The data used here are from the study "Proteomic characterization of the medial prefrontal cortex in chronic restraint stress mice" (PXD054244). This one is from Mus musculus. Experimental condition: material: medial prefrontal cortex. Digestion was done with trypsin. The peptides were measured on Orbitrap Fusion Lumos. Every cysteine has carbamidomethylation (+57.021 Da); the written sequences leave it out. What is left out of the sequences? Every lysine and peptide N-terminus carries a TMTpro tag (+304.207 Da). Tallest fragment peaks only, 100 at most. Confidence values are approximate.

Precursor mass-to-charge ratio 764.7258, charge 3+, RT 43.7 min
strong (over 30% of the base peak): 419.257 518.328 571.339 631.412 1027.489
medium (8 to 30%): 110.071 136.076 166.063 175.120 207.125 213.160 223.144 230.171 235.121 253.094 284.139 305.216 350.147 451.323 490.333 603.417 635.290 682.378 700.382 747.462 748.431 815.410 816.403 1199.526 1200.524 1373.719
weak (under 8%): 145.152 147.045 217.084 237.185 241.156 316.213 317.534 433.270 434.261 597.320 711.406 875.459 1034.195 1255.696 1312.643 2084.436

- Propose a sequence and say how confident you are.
  NVIPHDIGDPDDEPWLR
Estimated confidence: very high, 99%

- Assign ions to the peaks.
  175.120 (y1 +R), 571.339 (y4 +PWL), 700.382 (y5 +E), 815.410 (y6 +D), 1027.489 (y8 +PD), 419.257 (b1 +N), 518.328 (b2 +V), 631.412 (b3 +I), 433.270 (b5^2 +PH), 490.333 (a2), 603.417 (a3), 207.125 (internal PH-CO), 213.160 (internal VI), 235.121 (internal PH), 253.094 (internal HD), 284.139 (internal PW), 350.147 (internal PHD), 110.071 (immonium H), 305.216 (tag ion)